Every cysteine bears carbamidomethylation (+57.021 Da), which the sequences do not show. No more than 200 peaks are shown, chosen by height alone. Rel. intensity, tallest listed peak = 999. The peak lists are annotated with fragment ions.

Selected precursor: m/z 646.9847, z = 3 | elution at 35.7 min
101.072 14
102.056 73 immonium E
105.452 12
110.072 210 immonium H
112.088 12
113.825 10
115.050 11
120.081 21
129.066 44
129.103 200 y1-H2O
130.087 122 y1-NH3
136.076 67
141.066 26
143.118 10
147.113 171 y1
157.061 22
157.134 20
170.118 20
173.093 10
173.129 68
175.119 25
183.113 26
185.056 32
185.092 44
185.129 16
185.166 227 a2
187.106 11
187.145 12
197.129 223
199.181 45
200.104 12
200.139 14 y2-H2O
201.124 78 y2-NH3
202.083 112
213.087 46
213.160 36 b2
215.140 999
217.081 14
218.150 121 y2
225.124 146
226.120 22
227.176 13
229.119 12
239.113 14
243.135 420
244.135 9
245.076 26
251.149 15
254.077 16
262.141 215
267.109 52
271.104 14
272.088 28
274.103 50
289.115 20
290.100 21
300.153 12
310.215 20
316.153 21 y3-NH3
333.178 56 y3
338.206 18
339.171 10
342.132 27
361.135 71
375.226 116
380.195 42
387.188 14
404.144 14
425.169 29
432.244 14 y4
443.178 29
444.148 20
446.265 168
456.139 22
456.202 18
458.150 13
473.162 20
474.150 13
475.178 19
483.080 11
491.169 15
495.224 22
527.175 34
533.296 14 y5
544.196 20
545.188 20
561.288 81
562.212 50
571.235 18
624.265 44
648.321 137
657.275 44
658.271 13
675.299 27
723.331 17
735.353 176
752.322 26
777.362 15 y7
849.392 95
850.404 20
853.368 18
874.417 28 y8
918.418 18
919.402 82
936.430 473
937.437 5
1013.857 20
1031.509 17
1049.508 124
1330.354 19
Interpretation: LVDEIHEAGTPDETVN(+0.98)AK (90%)
Formula: C82H131N21O33
Theoretical neutral mass: 1937.9218 Da
Matched intensity: 21%
Backbone bonds with an ion: 8 of 17
Observed mass: 1937.932 Da
Residues the ladder does not order: L1-V2, D3-T10, D12-E13

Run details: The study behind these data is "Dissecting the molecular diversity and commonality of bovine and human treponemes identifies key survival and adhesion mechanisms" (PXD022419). The sample: material: cell pellet. Protein digestion was performed with trypsin. The spectra were recorded on Q Exactive.